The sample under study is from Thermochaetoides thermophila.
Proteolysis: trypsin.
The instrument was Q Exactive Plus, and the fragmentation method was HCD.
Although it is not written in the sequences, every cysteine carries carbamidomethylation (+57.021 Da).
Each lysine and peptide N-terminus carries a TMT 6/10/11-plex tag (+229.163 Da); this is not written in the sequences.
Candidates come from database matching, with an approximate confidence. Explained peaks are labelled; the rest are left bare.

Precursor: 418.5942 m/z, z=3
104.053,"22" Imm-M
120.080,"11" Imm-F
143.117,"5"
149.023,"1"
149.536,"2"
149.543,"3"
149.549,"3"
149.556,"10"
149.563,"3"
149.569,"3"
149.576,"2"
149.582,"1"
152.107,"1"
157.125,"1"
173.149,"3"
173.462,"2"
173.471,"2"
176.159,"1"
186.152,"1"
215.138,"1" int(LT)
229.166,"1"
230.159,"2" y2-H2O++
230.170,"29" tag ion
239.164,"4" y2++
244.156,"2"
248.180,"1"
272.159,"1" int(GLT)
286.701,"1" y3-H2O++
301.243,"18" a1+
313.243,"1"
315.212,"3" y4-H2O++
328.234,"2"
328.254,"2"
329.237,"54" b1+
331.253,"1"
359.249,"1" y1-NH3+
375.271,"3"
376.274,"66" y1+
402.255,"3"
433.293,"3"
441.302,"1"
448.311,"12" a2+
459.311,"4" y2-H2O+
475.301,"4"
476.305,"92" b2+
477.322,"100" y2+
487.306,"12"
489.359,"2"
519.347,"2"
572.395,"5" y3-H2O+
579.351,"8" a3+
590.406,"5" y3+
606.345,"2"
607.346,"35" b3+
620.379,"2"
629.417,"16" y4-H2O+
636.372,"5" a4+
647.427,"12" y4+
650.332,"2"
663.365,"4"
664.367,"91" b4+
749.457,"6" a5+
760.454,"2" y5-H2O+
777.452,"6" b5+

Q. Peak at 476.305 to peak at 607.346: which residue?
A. They sit 131.041 apart, and that matches methionine (M) (residue mass 131.040).

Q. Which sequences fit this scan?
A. VFMGLTK (very high)

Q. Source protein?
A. Hydroxymethylglutaryl-CoA synthase (CTHT_0043740, G0S8X1, Chaetomium thermophilum), residues 338 to 344.

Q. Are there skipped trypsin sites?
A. No missed sites.

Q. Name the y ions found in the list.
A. y1, y2, y3 and y4.